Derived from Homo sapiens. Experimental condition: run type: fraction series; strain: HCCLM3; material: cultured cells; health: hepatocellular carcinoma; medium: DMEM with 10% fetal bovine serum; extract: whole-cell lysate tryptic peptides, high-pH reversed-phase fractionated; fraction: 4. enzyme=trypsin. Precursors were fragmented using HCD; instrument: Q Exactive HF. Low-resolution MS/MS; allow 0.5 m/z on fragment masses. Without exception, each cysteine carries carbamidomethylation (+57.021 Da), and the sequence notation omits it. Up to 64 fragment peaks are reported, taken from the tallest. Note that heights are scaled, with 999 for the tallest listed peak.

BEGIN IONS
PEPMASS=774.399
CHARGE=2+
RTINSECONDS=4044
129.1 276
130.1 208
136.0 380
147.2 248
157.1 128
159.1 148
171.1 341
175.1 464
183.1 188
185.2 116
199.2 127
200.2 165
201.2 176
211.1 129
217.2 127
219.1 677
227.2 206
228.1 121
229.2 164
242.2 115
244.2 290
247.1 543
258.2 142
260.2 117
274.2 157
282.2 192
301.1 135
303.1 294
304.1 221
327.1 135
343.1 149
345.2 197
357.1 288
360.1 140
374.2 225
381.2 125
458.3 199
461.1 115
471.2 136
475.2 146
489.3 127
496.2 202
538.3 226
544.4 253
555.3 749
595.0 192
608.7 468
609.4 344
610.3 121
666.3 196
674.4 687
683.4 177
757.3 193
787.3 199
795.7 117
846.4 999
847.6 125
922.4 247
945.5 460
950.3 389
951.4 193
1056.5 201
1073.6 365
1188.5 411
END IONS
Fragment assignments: y1 +R (175.1), y2 +V (274.2), y3 +A (345.2), y4 +L (458.3), y5 +P (555.3), y6 +Q (683.4), y7 +Y (846.4), y8 +V (945.5), y9 +Q (1073.6), y10 +D (1188.5), y10++ (595.0), b2 +DM (247.1), b3 +L (360.1), b4 +D (475.2), y1-H2O (157.1), y3-H2O (327.1), y5-NH3 (538.3), y6-NH3 (666.3), y9-NH3 (1056.5), a2 (219.1), Y immonium (136.0), y7 iso1 (847.6)
Best candidate: DMLDQVYQPLAVR, 99%
PTMs: none
Elemental formula: C68H110N18O21S
Calculated monoisotopic mass: 1546.7814 Da
Share of listed intensity explained: 45%
Backbone bonds with an ion: 11 of 12
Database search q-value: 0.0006
Residues the ladder does not order: D1-M2